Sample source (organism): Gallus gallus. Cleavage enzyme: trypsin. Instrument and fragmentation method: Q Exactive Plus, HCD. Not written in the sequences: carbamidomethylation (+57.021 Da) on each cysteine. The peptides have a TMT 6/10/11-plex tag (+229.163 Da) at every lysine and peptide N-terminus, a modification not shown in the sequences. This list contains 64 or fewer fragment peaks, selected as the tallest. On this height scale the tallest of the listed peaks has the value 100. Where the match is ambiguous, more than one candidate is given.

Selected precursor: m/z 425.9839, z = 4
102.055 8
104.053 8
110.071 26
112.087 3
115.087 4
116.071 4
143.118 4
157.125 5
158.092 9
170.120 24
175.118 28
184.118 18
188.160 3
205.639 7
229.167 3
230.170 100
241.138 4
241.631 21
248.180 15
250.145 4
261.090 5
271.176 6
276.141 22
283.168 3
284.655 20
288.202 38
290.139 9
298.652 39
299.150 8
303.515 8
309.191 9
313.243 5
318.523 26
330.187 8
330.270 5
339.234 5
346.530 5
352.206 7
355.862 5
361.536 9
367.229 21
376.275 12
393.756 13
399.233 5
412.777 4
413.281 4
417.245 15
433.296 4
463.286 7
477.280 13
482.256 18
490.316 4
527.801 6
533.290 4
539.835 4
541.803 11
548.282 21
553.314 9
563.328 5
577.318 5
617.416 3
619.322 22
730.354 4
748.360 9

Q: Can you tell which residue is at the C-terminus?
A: Arginine, written R.

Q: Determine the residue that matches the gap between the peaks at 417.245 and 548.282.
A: Observed difference: 131.037. Matching residue: methionine (M). Residue mass: 131.040.

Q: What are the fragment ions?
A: y1 175.12, y2 288.20, y3 417.25, y4 548.28, y5 619.32, y6 748.36, y7²⁺ 553.31, b1 367.23, b1²⁺ 184.12, b2 482.26, b2²⁺ 241.63, b3²⁺ 298.65, b4²⁺ 477.28, b4³⁺ 318.52, b5²⁺ 541.80, b5³⁺ 361.54, b6²⁺ 577.32, y1-NH3 158.09, y2-NH3 271.18, y3-H2O 399.23, y6-H2O 730.35, b3-NH3²⁺ 290.14, b5-NH3²⁺ 533.29, a1 339.23, int. ME 261.09, immonium E 102.06, immonium M 104.05, immonium H 110.07, immonium R-NH3 112.09, whole tag 230.17

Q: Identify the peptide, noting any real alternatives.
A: HDNKEAMEIR [very high, 99%]